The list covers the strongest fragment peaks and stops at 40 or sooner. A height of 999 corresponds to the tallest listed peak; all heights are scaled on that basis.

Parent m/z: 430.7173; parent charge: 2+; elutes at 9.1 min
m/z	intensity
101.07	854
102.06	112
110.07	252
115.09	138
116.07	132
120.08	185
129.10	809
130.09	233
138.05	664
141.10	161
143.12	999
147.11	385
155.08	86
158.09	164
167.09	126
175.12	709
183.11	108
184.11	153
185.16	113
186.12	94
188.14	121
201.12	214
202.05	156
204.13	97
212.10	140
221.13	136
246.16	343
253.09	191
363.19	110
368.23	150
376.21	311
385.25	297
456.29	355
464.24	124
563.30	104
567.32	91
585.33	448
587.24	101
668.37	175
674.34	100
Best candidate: (cam)-AM(ox)EAPLR [0.90]
Formula: C35H61N11O12S | Precursor mass error: -2.5 ppm | Explained intensity: 34% | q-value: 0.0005 | Precursor neutral mass: 859.420 Da | Order not shown by the fragments: A1-M2, P5-L6
Annotation:
101.07  a1
102.06  imm(E)
158.09  y1-NH3
175.12  y1
212.10  b2-CH4SO
368.23  y3-NH3
385.25  y3
456.29  y4
567.32  y5-H2O
585.33  y5
668.37  y6-CH4SO

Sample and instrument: The enzyme used for digestion was trypsin. MS2 spectra: HCD, acquired on Q Exactive HF.